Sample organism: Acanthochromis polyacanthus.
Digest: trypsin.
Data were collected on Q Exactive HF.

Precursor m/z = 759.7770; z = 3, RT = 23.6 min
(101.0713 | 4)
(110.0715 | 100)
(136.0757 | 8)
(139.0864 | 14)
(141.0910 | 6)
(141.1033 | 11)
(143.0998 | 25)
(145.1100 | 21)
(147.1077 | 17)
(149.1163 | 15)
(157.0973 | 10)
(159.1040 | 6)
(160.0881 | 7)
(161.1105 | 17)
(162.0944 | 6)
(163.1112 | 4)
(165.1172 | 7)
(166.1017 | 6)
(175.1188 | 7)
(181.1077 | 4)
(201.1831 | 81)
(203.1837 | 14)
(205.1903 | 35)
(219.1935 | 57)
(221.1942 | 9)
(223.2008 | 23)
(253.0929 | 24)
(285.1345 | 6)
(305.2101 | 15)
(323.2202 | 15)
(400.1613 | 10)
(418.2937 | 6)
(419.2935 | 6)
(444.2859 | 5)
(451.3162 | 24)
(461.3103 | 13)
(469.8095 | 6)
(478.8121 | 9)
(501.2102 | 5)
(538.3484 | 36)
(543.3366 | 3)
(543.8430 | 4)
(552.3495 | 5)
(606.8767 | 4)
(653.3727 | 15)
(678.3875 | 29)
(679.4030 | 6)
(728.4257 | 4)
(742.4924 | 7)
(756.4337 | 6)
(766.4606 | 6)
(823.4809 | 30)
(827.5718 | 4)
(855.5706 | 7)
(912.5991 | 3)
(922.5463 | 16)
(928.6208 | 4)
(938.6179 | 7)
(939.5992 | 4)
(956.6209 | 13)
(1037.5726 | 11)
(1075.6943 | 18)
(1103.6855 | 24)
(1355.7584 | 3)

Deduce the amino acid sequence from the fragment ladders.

With m/z 759.7770 and charge 3+, the precursor has a neutral mass of 2276.309 Da.

y ladder as read from the C-terminus, with water plus a proton (19.018) as the base:
y1 451.3162: +432.2984 = K(+304.21)
y2 538.3484: +87.0322 = S
y3 653.3727: +115.0243 = D
y4 766.4606: +113.0879 = L/I
y5 823.4809: +57.0203 = G
y6 922.5463: +99.0654 = V
y7 1037.5726: +115.0263 = D
From: last y ion; to: whole peptide (MH+); difference: 1239.74 = a gap that this step does not resolve

b-ion series, N-terminus onward, starting at 1.007 (a proton):
b1 461.3103: +460.3030 = R with the terminal +304.21
b(n) 742.4924: +281.1821 = a gap that this step does not resolve
b(n) 855.5706: +113.0782 = L/I
b(n) 956.6209: +101.0503 = T
b(n) 1103.6855: +147.0646 = F
b(n) 1355.7584: +252.0729 = possibly D + H

The complement of y 1037.5726 lies 137.07 from b 1103.6855: H

These singly charged ions give only part of the sequence: [+304.2054]-R{281.1821}LTFHDVGLDSK[+304.2054]. Leu and Ile weigh the same, so both are written L.

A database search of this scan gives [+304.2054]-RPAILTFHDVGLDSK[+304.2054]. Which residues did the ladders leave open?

- PAI: calculated 281.174, observed 281.1821
The whole peptide comes to 2276.310 Da, against 2276.309 measured.

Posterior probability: 99%
Fragment ions: imm H (110.0715); int. VG (157.0973); int. HD (253.0929); int. FH (285.1345); intact tag (305.2101); int. FHD (400.1613); y1 (451.3162); b1 (461.3103); b6-H2O^2 (469.8095); b6^2 (478.8121); int. TFHD (501.2102); y2 (538.3484); b7-H2O^2 (543.3366); b7-H2O^2 isotope (543.8430); b7^2 (552.3495); y3 (653.3727); b9^2 (678.3875); b4 (742.4924); b11^2 (756.4337); y4 (766.4606); y5 (823.4809); a5 (827.5718); b5 (855.5706); y6 (922.5463); a6 (928.6208); b6-H2O (938.6179); b6-NH3 (939.5992); b6 (956.6209); y7 (1037.5726); a7 (1075.6943); b7 (1103.6855); b9 (1355.7584)